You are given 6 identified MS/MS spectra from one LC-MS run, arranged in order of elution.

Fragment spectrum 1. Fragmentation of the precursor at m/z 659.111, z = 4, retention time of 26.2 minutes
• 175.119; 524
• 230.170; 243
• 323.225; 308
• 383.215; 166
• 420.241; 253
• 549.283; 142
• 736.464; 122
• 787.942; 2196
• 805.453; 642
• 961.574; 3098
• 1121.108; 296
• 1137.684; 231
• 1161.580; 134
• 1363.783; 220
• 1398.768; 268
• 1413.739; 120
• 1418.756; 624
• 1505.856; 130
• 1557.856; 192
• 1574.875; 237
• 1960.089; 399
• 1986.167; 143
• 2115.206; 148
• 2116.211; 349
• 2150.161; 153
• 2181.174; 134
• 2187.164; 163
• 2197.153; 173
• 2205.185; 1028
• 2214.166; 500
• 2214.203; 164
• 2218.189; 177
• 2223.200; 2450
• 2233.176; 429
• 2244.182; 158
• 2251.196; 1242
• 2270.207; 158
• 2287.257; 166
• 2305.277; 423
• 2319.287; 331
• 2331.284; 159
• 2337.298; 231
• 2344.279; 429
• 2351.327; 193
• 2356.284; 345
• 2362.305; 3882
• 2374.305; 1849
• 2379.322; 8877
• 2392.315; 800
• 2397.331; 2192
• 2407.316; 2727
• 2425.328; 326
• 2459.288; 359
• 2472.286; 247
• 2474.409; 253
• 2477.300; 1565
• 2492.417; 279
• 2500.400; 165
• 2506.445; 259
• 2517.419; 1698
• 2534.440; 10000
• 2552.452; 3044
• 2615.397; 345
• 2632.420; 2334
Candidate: (+304.21)-DEK(+304.21)RPEAAS(+79.97)PQK(+304.21)ER
How sure: fairly confident, 90%
Calculated monoisotopic mass: 2632.4156 Da | Share of listed intensity explained: 13% | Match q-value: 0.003 | Stretches of unproven order: K3-R4, P5-E6, P10-Q11, K12-E13
Annotated peaks: 175.12: y1, 736.46: y3, 961.57: y5, 2214.20: y13, 420.24: b1, 549.28: b2, 1137.68: b4, 1363.78: b6, 1505.86: b8, 1398.77: y10-H3PO4, 2116.21: y13-H3PO4, 2197.15: y13-NH3, 1574.88: b9-H3PO4, 787.94: b9-H3PO4++

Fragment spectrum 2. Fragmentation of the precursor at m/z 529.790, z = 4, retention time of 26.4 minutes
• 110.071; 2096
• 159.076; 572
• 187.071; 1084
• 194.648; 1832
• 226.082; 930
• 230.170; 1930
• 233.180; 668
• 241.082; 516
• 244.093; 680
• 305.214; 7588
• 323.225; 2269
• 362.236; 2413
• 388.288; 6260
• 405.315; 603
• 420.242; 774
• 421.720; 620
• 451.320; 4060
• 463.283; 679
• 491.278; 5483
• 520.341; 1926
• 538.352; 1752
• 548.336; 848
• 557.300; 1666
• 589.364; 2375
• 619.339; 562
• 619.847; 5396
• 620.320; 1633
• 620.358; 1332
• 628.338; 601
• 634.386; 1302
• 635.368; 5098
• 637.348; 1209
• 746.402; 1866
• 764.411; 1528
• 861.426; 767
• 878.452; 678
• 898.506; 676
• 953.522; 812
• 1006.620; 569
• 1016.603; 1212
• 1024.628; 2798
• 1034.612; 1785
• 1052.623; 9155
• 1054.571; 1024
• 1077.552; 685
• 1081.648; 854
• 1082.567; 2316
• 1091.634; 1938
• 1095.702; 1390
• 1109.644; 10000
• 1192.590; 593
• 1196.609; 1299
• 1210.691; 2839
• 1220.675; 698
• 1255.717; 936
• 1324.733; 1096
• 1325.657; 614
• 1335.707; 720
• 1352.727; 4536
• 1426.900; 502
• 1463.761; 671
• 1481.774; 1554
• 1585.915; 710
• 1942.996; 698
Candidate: (+304.21)-GEEK(+304.21)GENEN(-17.03)SK(+304.21)
How sure: fairly confident, 90%
Calculated monoisotopic mass: 2115.1266 Da | Share of listed intensity explained: 64% | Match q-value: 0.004 | Stretches of unproven order: none
Annotated peaks: 451.32: y1, 538.35: y2, 635.37: y3, 764.41: y4, 878.45: y5, 362.24: b1, 491.28: b2, 620.32: b3, 1052.62: b4, 1109.64: b5, 619.85: b6++, 1352.73: b7, 1481.77: b8, 520.34: y2-H2O, 746.40: y4-H2O, 861.43: y5-NH3, 1034.61: b4-H2O, 1091.63: b5-H2O, 1220.68: b6-H2O, 1335.71: b7-NH3, 1463.76: b8-H2O, 463.28: a2, 1024.63: a4, 1081.65: a5, 1324.73: a7, 159.08: GE-CO internal, 187.07: GE internal, 226.08: EN-H2O internal, 244.09: EN internal, 305.21: cleaved tag

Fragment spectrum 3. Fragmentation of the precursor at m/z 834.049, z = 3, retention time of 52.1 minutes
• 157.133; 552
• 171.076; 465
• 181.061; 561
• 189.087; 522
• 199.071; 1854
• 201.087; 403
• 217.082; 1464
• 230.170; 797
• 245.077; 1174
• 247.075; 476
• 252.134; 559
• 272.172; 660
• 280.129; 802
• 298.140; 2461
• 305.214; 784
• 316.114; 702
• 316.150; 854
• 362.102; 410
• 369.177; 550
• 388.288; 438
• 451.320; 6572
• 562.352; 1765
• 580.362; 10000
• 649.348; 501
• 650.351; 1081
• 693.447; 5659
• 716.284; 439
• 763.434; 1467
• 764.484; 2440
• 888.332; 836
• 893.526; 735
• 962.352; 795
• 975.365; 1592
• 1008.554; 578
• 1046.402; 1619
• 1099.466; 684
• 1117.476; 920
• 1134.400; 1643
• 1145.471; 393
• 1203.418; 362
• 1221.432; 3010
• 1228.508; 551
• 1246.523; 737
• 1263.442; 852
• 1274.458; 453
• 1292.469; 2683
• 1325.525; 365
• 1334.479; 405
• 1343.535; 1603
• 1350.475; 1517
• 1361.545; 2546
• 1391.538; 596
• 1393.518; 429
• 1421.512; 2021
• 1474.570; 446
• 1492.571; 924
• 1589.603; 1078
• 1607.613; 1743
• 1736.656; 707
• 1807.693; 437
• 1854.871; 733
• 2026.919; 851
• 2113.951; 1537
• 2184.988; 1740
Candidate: ESVASGDDRAEEDMDEALEK(+304.21)
How sure: confident, 99%
Calculated monoisotopic mass: 2499.1243 Da | Share of listed intensity explained: 66% | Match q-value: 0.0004 | Stretches of unproven order: E1-S2, G6-D7, D8-E11
Annotated peaks: 451.32: y1, 580.36: y2, 693.45: y3, 764.48: y4, 893.53: y5, 1008.55: y6, 1854.87: y13, 2026.92: y15, 2113.95: y16, 2184.99: y17, 217.08: b2, 316.15: b3, 1117.48: b11, 1246.52: b12, 1361.55: b13, 1607.61: b15, 1736.66: b16, 1807.69: b17, 562.35: y2-H2O, 199.07: b2-H2O, 298.14: b3-H2O, 369.18: b4-H2O, 1099.47: b11-H2O, 1228.51: b12-H2O, 1343.54: b13-H2O, 1474.57: b14-H2O, 1589.60: b15-H2O, 189.09: a2, 201.09: AE internal, 245.08: ED internal, 247.08: DM internal, 316.11: DEA internal, 362.10: DMD internal, 305.21: cleaved tag

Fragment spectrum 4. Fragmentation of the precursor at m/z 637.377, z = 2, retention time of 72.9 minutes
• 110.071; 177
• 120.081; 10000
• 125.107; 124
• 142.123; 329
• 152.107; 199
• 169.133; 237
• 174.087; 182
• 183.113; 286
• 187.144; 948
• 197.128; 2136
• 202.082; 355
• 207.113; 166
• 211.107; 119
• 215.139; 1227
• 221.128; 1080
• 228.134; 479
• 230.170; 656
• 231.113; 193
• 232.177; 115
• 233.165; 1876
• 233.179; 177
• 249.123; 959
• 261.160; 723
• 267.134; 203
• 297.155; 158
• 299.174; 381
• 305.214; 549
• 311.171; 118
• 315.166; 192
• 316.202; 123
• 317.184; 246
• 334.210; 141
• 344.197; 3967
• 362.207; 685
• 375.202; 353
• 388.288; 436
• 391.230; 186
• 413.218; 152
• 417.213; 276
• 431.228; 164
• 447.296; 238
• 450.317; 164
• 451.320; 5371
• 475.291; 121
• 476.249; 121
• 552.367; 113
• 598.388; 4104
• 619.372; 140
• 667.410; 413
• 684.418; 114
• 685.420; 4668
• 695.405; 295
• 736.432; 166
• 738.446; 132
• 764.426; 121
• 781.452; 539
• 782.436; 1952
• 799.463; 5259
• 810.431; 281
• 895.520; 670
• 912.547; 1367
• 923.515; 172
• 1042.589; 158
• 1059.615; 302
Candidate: LTFLNSFK(+304.21)
How sure: confident, 99%
Calculated monoisotopic mass: 1272.7403 Da | Share of listed intensity explained: 89% | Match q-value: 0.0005 | Stretches of unproven order: L1-T2
Annotated peaks: 451.32: y1, 598.39: y2, 685.42: y3, 799.46: y4, 912.55: y5, 1059.62: y6, 215.14: b2, 362.21: b3, 475.29: b4, 667.41: y3-H2O, 781.45: y4-H2O, 782.44: y4-NH3, 391.23: y4-H2O++, 895.52: y5-NH3, 1042.59: y6-NH3, 197.13: b2-H2O, 344.20: b3-H2O, 187.14: a2, 334.21: a3, 447.30: a4, 174.09: NS-CO internal, 202.08: NS internal, 221.13: TF-CO internal, 228.13: LN internal, 231.11: TF-H2O internal, 233.17: FL-CO internal, 249.12: TF internal, 261.16: FL internal, 297.16: LNS-H2O internal, 315.17: LNS internal, 375.20: FLN internal, 476.25: TFLN internal, 120.08: imm(F), 305.21: cleaved tag

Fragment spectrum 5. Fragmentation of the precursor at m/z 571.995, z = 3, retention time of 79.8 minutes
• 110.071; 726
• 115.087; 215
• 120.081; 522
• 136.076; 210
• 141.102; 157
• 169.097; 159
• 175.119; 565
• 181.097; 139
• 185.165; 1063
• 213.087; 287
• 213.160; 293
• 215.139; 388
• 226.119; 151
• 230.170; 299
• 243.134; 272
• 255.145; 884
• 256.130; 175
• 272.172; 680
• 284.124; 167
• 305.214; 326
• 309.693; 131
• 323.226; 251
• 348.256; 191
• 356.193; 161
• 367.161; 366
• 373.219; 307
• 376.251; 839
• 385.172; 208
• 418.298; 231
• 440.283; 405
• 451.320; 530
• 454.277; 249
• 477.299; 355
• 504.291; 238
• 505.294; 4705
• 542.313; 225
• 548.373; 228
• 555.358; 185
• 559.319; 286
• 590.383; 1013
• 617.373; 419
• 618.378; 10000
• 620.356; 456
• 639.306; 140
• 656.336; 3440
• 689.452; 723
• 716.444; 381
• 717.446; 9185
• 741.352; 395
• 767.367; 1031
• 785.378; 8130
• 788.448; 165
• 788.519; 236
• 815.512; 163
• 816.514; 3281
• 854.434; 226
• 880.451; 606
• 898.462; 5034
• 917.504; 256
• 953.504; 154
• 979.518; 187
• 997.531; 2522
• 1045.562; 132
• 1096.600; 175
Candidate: (+304.21)-AELVVIED(-18.01)SVTPR
How sure: fairly confident, 85%
Alternative assignments: (+304.21)-AELVVIEDS(-18.01)VTPR, doubtful, 5%
Calculated monoisotopic mass: 1712.9633 Da | Share of listed intensity explained: 87% | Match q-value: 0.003 | Stretches of unproven order: S9-V10
Annotated peaks (top candidate): 175.12: y1, 272.17: y2, 373.22: y3, 559.32: y5, 656.34: y6, 785.38: y7, 898.46: y8, 997.53: y9, 1096.60: y10, 376.25: b1, 505.29: b2, 618.38: b3, 717.45: b4, 816.51: b5, 255.15: y2-NH3, 356.19: y3-NH3, 454.28: y4-H2O, 639.31: y6-NH3, 767.37: y7-H2O, 880.45: y8-H2O, 979.52: y9-H2O, 348.26: a1, 477.30: a2, 590.38: a3, 689.45: a4, 788.52: a5, 185.17: LV-CO internal, 213.16: LV internal, 215.14: EL-CO internal, 243.13: EL internal, 284.12: D(-18.01)SV internal, 385.17: D(-18.01)SVT internal, 305.21: cleaved tag

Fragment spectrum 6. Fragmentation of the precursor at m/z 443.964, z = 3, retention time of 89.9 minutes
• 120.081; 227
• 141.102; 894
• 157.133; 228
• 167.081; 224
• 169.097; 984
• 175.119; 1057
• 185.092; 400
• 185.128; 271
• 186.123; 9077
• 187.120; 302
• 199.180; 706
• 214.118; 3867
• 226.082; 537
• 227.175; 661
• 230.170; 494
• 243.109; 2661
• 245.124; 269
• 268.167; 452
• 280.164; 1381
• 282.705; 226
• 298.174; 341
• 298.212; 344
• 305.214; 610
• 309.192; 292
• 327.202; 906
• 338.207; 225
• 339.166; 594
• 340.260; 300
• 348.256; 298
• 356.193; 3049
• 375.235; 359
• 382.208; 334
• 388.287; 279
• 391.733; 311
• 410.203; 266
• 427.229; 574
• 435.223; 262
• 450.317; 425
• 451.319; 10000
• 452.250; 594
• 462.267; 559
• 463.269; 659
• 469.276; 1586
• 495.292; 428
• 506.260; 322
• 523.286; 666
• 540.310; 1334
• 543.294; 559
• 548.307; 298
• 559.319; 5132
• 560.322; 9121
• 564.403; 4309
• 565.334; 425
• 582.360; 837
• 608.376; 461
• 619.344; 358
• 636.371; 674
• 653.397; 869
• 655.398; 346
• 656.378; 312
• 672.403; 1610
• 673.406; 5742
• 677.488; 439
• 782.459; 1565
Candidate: NQLLLALLK(+304.21)
How sure: confident, 99%
Calculated monoisotopic mass: 1328.8716 Da | Share of listed intensity explained: 33% | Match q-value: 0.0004 | Stretches of unproven order: N1-Q2
Annotated peaks: 451.32: y1, 564.40: y2, 282.71: y2++, 677.49: y3, 243.11: b2, 356.19: b3, 469.28: b4, 582.36: b5, 653.40: b6, 226.08: b2-NH3, 339.17: b3-NH3, 452.25: b4-NH3, 565.33: b5-NH3, 636.37: b6-NH3, 298.21: LLA internal, 340.26: LLL internal, 305.21: cleaved tag

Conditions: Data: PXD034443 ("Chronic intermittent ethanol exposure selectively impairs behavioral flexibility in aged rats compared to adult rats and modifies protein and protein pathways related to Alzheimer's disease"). The biological source of the sample is Rattus norvegicus. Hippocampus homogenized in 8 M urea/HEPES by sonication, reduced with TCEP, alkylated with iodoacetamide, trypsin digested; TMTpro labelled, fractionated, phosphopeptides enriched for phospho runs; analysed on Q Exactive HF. Experimental condition: material: hippocampus; time: young adult (8 weeks old at start); tmt mix: ethanol gavage and water gavage rats; fraction: 18. The sample was digested using trypsin. The mass spectrometer was Q Exactive HF.